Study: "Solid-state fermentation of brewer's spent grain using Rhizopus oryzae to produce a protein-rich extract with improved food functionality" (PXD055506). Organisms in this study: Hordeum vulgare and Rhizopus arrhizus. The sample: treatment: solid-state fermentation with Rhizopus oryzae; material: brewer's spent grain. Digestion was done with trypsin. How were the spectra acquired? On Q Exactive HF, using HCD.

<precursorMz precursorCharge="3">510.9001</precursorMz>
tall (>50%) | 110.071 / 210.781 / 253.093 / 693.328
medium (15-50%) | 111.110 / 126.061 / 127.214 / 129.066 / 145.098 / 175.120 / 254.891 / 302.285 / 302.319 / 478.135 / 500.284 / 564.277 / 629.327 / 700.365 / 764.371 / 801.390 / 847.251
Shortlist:
- HDPSTQTAEEM(ox)IR [high]
Calculated mass: 1529.6780 Da; Intensity explained: 55%; Cleavages seen: 5 of 12; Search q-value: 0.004
Ion assignments:
110.071  imm. H
175.120  y1
253.093  b2
500.284  y4-CH4SO
564.277  y4
629.327  y5-CH4SO
693.328  y5
700.365  y6-CH4SO
764.371  y6